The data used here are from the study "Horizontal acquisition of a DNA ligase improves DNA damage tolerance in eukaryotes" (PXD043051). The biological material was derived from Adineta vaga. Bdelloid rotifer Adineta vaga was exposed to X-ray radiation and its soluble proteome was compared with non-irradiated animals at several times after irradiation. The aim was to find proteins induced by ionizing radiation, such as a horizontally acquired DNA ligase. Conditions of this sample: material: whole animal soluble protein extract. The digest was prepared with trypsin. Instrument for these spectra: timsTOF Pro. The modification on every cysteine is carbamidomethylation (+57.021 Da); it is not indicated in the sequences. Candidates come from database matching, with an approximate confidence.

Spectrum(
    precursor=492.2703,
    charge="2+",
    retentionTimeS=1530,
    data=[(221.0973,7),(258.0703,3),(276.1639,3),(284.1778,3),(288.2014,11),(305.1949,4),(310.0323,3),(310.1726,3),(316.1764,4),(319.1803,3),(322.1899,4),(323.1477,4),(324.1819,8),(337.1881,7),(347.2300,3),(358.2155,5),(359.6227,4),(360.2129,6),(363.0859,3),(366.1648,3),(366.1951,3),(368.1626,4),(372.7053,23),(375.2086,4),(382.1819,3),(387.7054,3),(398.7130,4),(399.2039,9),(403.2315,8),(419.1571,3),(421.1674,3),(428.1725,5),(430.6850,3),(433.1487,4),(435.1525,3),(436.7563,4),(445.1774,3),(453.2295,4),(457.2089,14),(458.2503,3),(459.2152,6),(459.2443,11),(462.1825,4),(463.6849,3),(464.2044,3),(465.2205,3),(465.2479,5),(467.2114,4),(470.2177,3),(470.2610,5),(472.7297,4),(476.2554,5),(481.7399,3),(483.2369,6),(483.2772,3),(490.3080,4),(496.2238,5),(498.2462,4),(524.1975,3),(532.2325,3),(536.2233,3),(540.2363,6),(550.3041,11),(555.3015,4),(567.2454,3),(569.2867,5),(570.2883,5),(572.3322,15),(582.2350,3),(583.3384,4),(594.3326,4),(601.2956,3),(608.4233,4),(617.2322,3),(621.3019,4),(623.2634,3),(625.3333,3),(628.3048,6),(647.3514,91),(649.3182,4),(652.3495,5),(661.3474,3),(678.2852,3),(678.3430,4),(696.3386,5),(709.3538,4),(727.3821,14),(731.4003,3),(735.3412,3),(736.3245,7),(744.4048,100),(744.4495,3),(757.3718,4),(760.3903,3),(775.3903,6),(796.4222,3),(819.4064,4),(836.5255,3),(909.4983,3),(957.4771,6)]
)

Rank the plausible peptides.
{"(pyro)-QKPPFDLR": "99%"}

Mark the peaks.
y2 = 288.2014, y3 = 403.2315, y4 = 550.3041, y5 = 647.3514, y5++ = 324.1819, y6 = 744.4048, y6++ = 372.7053, y7++ = 436.7563, b3 = 337.1881, b6 = 696.3386, y6-NH3 = 727.3821, b3-H2O = 319.1803, int. PPFD = 457.2089

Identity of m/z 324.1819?
m/z 324.1819: y5++, the last 5 residues (PFDLR), charge 2+.

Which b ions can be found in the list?
b3 and b6.

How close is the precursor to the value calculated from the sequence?
That is an error of +2.5 ppm, since the calculated m/z is 492.2691.